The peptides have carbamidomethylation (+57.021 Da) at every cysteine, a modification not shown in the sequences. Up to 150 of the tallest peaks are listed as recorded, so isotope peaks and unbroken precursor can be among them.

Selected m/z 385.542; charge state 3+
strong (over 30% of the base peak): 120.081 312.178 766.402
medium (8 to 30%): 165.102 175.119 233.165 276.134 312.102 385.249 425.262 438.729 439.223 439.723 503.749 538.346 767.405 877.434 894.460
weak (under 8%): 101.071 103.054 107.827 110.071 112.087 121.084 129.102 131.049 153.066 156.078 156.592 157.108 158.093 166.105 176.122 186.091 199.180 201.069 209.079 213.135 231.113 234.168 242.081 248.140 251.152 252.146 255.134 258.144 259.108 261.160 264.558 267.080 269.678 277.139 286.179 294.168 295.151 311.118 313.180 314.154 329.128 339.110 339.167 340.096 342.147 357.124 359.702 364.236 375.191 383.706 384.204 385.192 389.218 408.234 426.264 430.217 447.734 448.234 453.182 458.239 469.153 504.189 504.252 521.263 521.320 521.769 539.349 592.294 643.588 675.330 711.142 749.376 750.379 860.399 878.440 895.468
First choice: FLQKYYHR
Estimated confidence: medium
Neutral mass: 1153.604 Da
What each peak is: y1 +R 175.119; y2 +H 312.178; y2++ 156.592; y5 +KYY 766.402; y5++ 383.706; y6 +Q 894.460; y6++ 447.734; b2 +FL 261.160; b3 +Q 389.218; y1-H2O 157.108; y1-NH3 158.093; y2-H2O 294.168; y2-NH3 295.151; y5-NH3 749.376; y5-NH3++ 375.191; y6-NH3 877.434; y6-NH3++ 439.223; a2 233.165; immonium Q 101.071; immonium H 110.071; immonium R-NH3 112.087; immonium F 120.081; immonium F M+1 121.084; y1 M+1 176.122; a2 M+1 234.168; y2 M+1 313.180; y5++ M+1 384.204; y6-NH3++ M+1 439.723; y6++ M+1 448.234; y5-NH3 M+1 750.379; y5 M+1 767.405; y6-NH3 M+1 878.440; y6 M+1 895.468

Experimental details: Sample: Homo sapiens. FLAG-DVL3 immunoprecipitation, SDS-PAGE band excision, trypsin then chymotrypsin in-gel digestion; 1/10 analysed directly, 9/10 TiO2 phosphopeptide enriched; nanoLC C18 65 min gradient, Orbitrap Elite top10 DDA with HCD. Conditions of this sample: strain: HEK293T; material: cells, anti-FLAG immunoprecipitate (DVL3 gel band); genotype: FLAG-DVL3 overexpression; treatment: control (empty vector pcDNA3); extract: unenriched digest. The proteins underwent trypsin digestion. Note that the data were acquired on LTQ Orbitrap Elite with HCD fragmentation.